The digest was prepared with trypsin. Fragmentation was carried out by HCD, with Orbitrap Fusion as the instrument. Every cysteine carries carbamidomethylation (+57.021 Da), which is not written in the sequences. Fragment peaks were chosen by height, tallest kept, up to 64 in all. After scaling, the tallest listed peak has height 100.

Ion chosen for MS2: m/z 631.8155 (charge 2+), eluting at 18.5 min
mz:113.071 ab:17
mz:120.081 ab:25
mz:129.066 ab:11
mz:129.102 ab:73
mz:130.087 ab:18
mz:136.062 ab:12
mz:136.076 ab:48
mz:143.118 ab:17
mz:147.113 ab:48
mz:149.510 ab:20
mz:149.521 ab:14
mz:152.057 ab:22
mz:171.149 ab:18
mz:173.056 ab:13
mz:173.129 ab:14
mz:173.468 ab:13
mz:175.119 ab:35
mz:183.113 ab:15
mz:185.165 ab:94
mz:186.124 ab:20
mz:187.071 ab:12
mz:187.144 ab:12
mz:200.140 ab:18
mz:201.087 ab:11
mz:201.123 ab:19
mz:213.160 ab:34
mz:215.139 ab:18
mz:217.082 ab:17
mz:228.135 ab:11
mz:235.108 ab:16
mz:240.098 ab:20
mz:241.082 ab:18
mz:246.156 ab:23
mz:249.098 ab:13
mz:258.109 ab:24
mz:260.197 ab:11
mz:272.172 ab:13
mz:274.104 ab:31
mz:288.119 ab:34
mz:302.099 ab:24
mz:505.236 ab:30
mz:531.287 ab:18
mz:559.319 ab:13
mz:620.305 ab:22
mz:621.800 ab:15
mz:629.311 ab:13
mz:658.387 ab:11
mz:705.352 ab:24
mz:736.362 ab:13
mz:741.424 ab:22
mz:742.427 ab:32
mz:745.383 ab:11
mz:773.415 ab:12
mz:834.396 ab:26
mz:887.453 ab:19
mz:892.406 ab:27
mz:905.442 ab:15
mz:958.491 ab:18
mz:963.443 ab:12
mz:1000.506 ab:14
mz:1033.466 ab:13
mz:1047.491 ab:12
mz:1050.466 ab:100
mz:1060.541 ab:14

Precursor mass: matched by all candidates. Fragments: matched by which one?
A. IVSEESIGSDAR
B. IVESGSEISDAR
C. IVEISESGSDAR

A.

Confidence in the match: 99%
Fragment ions: 175.119 = y(1), 185.165 = a(2), 213.160 = b(2), 246.156 = y(2), 274.104 = internal-SDA, 505.236 = y(5), 705.352 = y(7), 834.396 = y(8), 963.443 = y(9), 1050.466 = y(10)